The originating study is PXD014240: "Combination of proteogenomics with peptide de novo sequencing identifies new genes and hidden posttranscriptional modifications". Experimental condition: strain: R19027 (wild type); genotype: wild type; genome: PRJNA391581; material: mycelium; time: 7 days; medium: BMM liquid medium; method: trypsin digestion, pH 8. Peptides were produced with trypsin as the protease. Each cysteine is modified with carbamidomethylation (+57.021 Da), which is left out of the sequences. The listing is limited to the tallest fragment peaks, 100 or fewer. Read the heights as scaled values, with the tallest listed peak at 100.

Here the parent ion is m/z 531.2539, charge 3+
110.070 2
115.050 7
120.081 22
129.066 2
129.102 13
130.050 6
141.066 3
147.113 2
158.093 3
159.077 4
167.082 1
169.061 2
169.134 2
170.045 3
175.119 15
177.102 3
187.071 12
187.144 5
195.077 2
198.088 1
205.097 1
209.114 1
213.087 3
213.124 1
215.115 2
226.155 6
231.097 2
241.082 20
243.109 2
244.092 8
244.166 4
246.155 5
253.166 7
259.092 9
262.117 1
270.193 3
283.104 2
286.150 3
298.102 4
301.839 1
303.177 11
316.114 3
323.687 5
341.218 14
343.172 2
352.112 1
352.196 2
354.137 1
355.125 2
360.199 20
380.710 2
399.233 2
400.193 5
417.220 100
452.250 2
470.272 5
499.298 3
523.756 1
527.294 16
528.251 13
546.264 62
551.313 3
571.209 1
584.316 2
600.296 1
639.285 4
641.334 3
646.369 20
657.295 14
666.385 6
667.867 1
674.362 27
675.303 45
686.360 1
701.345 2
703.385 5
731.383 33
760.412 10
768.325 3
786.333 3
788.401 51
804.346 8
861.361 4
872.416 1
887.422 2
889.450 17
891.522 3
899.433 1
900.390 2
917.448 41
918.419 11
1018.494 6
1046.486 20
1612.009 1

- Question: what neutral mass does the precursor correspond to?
  From (m/z − 1.00728) × 3 we get 1590.740 Da.

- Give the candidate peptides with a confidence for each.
  LREAGFGGEEEGGGAR, confident

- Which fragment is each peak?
  y5	417.220
y6	546.264
b8	788.401
y7	675.303
b9	917.448
b7	731.383
b6	674.362
Imm-F	120.081
y4	360.199
b10	1046.486
a6	646.369
internal EE-H2O	241.082
a9	889.450
b5	527.294
y1	175.119
y7-H2O	657.295
y6-H2O	528.251
internal GE	187.071
y3	303.177
a8	760.412
internal EE	259.092
internal GGE	244.092
y8	804.346
internal GG	115.050
b2-NH3	253.166
a10	1018.494
a7	703.385
b4	470.272
y5-NH3	400.193
y2	246.155
y9	861.361
internal GEE-H2O	298.102
internal GE-CO	159.077
internal GF-CO	177.102
y1-NH3	158.093
b2	270.193
y3-NH3	286.150
y8-H2O	786.333
internal GEE	316.114
a5	499.298
y4-NH3	343.172
internal EE-CO	231.097
internal AG	129.066
internal GE-H2O	169.061
b3	399.233
internal GGGA	243.109
internal GF	205.097
b9-H2O	899.433
internal GFG	262.117
y5++	209.114

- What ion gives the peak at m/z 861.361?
  At m/z 861.361: y9, corresponding to the last 9 residues (GEEEGGGAR), charge 1+.